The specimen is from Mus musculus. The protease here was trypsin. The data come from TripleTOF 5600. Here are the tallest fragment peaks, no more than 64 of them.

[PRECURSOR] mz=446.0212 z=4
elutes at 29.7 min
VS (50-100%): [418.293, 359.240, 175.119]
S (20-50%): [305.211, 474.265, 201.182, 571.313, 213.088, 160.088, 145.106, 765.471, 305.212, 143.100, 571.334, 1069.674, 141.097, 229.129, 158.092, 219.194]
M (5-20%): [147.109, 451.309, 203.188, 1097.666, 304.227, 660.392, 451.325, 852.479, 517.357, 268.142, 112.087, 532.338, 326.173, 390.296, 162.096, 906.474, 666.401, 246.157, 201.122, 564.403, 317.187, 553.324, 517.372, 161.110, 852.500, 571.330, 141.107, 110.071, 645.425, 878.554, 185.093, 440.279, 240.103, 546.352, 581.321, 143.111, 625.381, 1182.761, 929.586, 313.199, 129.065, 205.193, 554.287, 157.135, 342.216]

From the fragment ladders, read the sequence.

The precursor m/z of 446.0212 at charge 4+ translates to a neutral mass of 1780.056 Da.

y ions: C-terminus first, starting mass water plus a proton (19.018):
y1 175.119: +156.101 = R
y2 246.157: +71.038 = A
y3 359.240: +113.083 = L/I
y4 474.265: +115.025 = D
y5 571.313: +97.048 = P
y? 852.500: +281.187 = a gap, not read here
MH+ minus the last y ion: 928.56 = a gap, not read here

Starting from a proton (1.007), the b series reads from the N-terminus:
b1 418.293: +417.286 = L/I with the terminal +304.21
b2 517.372: +99.079 = V
b3 645.425: +128.053 = Q
b5 929.586: +284.161 = a gap that could be Q + R
b7 1097.666: +168.080 = a gap that could be A + P

b 1097.666 plus y 571.313 differs from the neutral mass plus two protons by 113.09 = L/I

Putting the steps together: (+304.21)-LVQ[284.161 Da][168.080 Da]LPDLAR. This is not a full sequence. Each L may be isoleucine.

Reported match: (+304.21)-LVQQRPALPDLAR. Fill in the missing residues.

284.161 Da is QR, whose residues add up to 284.160.
168.080 Da is PA, whose residues add up to 168.090.
The whole peptide comes to 1780.063 Da, against 1780.056 measured.

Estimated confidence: high
Assigned peaks:
m/z 112.087: Imm-R-NH3
m/z 158.092: y1-NH3
m/z 175.119: y1
m/z 229.129: y2-NH3
m/z 246.157: y2
m/z 305.212: whole tag
m/z 326.173: internal LPD
m/z 342.216: y3-NH3
m/z 359.240: y3
m/z 390.296: a1
m/z 418.293: b1
m/z 474.265: y4
m/z 517.372: b2
m/z 554.287: y5-NH3
m/z 571.313: y5
m/z 645.425: b3
m/z 666.401: y6-H2O
m/z 852.500: y8
m/z 929.586: b5
m/z 1069.674: a7
m/z 1097.666: b7